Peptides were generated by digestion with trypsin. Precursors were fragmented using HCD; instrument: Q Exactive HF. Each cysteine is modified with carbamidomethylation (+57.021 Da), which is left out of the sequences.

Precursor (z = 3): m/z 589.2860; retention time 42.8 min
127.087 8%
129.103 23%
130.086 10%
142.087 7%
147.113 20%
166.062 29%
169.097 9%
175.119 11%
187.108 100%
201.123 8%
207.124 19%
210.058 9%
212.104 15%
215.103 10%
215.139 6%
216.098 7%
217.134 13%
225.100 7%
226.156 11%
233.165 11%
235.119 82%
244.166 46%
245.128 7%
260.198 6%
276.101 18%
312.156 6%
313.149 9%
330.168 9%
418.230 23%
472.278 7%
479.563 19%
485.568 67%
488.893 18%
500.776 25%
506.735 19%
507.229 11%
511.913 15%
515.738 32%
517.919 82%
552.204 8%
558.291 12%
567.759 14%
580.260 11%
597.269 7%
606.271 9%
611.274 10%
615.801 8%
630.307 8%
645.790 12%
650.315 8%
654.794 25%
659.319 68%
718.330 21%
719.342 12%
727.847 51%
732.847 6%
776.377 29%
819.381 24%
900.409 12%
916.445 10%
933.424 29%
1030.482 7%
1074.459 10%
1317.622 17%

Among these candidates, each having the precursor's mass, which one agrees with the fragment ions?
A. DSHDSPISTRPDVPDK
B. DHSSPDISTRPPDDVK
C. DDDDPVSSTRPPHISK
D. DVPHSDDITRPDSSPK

Result: D, DVPHSDDITRPDSSPK.

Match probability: 99%
Peaks accounted for: 129.103 is y1-H2O | 130.086 is y1-NH3 | 147.113 is y1 | 187.108 is a2 | 215.103 is b2 | 226.156 is y2-H2O | 244.166 is y2 | 312.156 is b3 | 330.168 is internal-DIT | 418.230 is y4 | 485.568 is y13+++ | 500.776 is y9++ | 517.919 is y14+++ | 552.204 is internal-PHSDD | 558.291 is y10++ | 615.801 is y11++ | 630.307 is y6 | 650.315 is y12-H2O++ | 659.319 is y12++ | 718.330 is b13++ | 727.847 is y13++ | 776.377 is y14++ | 1317.622 is y12